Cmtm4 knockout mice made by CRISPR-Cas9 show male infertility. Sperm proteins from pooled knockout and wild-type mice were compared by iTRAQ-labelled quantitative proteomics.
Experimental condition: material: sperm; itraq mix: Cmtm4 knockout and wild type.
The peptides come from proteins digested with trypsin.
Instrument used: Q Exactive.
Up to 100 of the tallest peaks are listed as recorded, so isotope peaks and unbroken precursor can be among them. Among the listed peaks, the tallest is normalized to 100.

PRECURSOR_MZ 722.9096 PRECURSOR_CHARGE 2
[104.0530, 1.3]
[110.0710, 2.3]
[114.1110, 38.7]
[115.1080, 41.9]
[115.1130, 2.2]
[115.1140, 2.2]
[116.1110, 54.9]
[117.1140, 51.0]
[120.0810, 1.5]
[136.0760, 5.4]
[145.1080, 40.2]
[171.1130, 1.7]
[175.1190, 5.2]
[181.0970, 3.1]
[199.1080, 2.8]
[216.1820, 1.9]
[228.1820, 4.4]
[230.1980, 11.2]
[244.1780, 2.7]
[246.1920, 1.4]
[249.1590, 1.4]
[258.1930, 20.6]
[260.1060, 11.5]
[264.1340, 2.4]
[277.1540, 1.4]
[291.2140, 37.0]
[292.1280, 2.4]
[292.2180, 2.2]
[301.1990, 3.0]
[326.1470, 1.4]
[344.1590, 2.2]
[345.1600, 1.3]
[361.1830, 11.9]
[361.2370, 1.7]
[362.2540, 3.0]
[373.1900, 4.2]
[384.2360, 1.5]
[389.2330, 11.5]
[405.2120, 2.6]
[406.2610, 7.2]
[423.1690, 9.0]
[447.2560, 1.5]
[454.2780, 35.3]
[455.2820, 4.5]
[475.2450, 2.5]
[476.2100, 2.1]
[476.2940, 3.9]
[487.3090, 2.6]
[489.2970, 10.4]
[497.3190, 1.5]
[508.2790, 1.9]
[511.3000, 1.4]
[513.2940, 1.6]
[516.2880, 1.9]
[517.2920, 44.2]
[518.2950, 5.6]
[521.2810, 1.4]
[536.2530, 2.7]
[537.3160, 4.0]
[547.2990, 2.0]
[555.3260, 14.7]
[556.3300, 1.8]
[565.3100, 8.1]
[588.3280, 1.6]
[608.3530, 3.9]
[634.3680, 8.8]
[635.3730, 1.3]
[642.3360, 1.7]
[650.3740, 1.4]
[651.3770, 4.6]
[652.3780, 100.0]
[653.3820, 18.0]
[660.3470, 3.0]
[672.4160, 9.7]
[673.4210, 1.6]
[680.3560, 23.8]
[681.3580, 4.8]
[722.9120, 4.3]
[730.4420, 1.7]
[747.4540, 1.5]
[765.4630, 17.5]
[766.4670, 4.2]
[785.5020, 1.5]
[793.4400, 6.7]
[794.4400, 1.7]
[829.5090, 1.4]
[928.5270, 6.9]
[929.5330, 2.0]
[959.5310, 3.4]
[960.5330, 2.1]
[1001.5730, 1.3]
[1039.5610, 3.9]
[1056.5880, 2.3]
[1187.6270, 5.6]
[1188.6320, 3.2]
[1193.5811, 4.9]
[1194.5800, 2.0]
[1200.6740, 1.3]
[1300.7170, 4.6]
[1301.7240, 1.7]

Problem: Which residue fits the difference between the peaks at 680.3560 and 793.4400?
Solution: Gap: 113.0840 | Match: leucine or isoleucine (L/I) | Residue mass: 113.0841

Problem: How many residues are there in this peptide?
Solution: The peptide is 9 residues long.

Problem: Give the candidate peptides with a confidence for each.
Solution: (+144.10)-IMQYLPTYK(+144.10)
Reliability: 0.99

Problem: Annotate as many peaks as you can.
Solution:
104.05 → M immonium
114.11 → reporter ion
115.11 → reporter ion
115.11 → reporter ion
115.11 → reporter ion
116.11 → reporter ion
117.11 → reporter ion
136.08 → Y immonium
145.11 → tag ion
171.11 → internal-PT-CO
181.10 → internal-PT-H2O
199.11 → internal-PT
230.20 → a1
249.16 → internal-YL-CO
258.19 → b1
260.11 → internal-MQ
264.13 → internal-QY-CO
277.15 → internal-YL
291.21 → y1
292.13 → internal-QY
292.22 → y1 iso1
361.24 → a2
389.23 → b2
405.21 → internal-QYL
423.17 → internal-MQY
454.28 → y2
455.28 → y2 iso1
489.30 → a3
517.29 → b3
518.30 → b3 iso1
536.25 → internal-MQYL
537.32 → y3-H2O
555.33 → y3
556.33 → y3 iso1
634.37 → y4-H2O
635.37 → y4-H2O iso1
652.38 → y4
653.38 → y4 iso1
680.36 → b4
681.36 → b4 iso1
722.91 → precursor++
747.45 → y5-H2O
765.46 → y5
766.47 → y5 iso1
793.44 → b5
794.44 → b5 iso1
928.53 → y6
929.53 → y6 iso1
1039.56 → y7-NH3
1056.59 → y7
1187.63 → y8
1188.63 → y8 iso1

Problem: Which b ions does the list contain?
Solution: b1, b2, b3, b4 and b5.

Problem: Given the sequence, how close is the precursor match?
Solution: The calculated value is m/z 722.9092, and the resulting error is +0.5 ppm.

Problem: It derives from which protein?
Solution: Stabilizer of axonemal microtubules 1 (Saxo1, B1AXP3), residues 134 to 142.

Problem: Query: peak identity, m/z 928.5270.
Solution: The peak at m/z 928.5270 is y6: the last 6 residues (YLPTYK), charge 1+.